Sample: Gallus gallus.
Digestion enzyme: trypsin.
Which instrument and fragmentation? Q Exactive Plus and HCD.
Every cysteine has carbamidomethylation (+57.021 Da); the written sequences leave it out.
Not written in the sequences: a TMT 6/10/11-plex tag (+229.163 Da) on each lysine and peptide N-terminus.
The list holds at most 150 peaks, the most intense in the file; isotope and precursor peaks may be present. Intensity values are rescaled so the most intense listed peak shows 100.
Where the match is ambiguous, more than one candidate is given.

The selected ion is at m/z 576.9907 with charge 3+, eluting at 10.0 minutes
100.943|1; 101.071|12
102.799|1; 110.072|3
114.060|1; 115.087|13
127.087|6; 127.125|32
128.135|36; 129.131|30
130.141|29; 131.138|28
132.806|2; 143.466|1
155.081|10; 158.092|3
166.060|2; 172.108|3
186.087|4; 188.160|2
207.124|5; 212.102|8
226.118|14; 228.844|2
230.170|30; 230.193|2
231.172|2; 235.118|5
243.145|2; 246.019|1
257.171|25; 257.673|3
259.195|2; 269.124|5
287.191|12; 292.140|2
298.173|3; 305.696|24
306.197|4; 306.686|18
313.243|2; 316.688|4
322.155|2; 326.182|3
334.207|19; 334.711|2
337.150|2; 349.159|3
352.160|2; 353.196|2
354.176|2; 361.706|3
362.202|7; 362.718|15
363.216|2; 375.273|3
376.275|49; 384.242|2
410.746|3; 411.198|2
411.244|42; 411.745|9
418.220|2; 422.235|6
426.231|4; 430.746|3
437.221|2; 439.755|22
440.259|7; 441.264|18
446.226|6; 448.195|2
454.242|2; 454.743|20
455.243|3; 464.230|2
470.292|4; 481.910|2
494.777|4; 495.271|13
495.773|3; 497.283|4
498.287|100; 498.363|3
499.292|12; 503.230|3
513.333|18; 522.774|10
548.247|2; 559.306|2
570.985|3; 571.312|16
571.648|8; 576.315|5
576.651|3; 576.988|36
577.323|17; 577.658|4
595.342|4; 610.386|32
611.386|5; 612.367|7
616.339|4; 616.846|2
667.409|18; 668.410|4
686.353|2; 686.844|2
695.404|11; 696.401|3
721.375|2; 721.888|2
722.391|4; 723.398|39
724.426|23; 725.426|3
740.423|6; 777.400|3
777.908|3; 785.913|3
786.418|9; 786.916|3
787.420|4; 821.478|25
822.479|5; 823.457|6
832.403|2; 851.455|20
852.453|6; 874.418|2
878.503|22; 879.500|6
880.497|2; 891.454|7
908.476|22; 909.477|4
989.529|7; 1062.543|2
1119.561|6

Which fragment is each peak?
m/z 376.275: y1
m/z 513.333: y2
m/z 257.171: y2++
m/z 610.386: y3
m/z 305.696: y3++
m/z 667.409: y4
m/z 334.207: y4++
m/z 724.426: y5
m/z 362.718: y5++
m/z 821.478: y6
m/z 411.244: y6++
m/z 878.503: y7
m/z 439.755: y7++
m/z 616.339: y10++
m/z 721.888: y13++
m/z 287.191: b1
m/z 384.242: b2
m/z 441.264: b3
m/z 498.287: b4
m/z 595.342: b5
m/z 723.398: b6
m/z 851.455: b7
m/z 908.476: b8
m/z 1062.543: b10
m/z 989.529: y8-NH3
m/z 495.271: y8-NH3++
m/z 559.306: y9-NH3++
m/z 891.454: b8-NH3
m/z 259.195: a1
m/z 470.292: a4
m/z 695.404: a6
m/z 823.457: a7
m/z 570.985: precursor-H2O+++
m/z 571.312: precursor-NH3+++
m/z 576.988: precursor+++
m/z 127.087: PG-CO internal
m/z 155.081: PG internal
m/z 158.092: QG-CO internal
m/z 186.087: QG internal
m/z 207.124: PH-CO internal
m/z 212.102: PGG internal
m/z 226.118: PQ internal
m/z 235.118: PH internal
m/z 269.124: GPGG internal
m/z 292.140: GPH internal
m/z 349.159: GGPH internal
m/z 354.176: PQQ internal
m/z 411.198: GPQQ internal
m/z 101.071: Q immonium
m/z 110.072: H immonium
m/z 230.170: intact tag
m/z 127.125: reporter ion
m/z 128.135: reporter ion
m/z 129.131: reporter ion
m/z 130.141: reporter ion
m/z 131.138: reporter ion
m/z 231.172: intact tag M+1
m/z 257.673: y2++ M+1
m/z 306.197: y3++ M+1
m/z 334.711: y4++ M+1
m/z 363.216: y5++ M+1
m/z 411.745: y6++ M+1
m/z 440.259: y7++ M+1
m/z 495.773: y8-NH3++ M+1
m/z 499.292: b4 M+1
m/z 571.648: precursor-NH3+++ M+1
m/z 577.323: precursor+++ M+1
m/z 577.658: precursor+++ M+2
m/z 611.386: y3 M+1
m/z 616.846: y10++ M+1
m/z 668.410: y4 M+1
m/z 696.401: a6 M+1
m/z 725.426: y5 M+1
m/z 822.479: y6 M+1
m/z 852.453: b7 M+1
m/z 879.500: y7 M+1
m/z 880.497: y7 M+2
m/z 909.477: b8 M+1

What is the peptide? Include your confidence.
{"GPGGPQQGPGGPHK": "99%"}

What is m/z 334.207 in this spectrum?
m/z 334.207: y4++, the last 4 residues (GPHK), charge 2+.